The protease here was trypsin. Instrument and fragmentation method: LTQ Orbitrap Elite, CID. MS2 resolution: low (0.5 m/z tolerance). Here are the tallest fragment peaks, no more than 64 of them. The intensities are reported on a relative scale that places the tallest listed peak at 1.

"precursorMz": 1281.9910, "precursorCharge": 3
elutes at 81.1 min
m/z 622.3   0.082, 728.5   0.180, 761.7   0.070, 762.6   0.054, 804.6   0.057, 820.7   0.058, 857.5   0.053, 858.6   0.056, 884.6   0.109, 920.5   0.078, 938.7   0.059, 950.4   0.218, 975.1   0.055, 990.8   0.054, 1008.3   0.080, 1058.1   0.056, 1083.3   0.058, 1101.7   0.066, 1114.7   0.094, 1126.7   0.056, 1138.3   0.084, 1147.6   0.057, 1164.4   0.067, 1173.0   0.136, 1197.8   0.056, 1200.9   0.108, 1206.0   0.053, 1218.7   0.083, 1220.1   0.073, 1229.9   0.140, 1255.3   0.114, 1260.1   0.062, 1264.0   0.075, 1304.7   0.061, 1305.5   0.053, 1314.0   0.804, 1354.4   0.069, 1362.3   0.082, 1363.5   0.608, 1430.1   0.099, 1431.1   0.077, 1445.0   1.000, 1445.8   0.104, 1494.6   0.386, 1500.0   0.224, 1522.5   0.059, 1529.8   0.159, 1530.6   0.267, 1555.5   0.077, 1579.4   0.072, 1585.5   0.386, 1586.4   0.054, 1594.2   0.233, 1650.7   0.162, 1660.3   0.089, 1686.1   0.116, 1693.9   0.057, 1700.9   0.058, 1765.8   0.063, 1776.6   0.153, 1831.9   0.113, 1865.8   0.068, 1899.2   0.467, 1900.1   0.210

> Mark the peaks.
  1126.7 y10
  1197.8 y11
  1899.2 y18
  950.4 y18(2+)
  1058.1 y20(2+)
  1114.7 y21(2+)
  1229.9 y23(2+)
  1314.0 y25(2+)
  1363.5 y26(2+)
  1445.0 y27(2+)
  1494.6 y28(2+)
  1594.2 y30(2+)
  1650.7 y31(2+)
  1693.9 y32(2+)
  857.5 b9
  1218.7 b12
  1585.5 b31(2+)
  1686.1 b33(2+)
  1304.7 y25-H2O(2+)
  1101.7 b11-H2O
  1529.8 y29(2+) or y14-NH3
  1900.1 y18 iso1

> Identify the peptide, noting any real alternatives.
VGSITSIQAVYVPADDLTDPSPATTFAHLDSTVVLSR (confidence 99%)

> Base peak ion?
The peak at m/z 1445.0 is the ion y27(2+), which here means the last 27 residues (YVPADDLTDPSPATTFAHLDSTVVLSR), charge 2+.

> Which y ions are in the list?
y10, y11, y18, y20, y21, y23, y25, y26, y27, y28, y30, y31 and y32.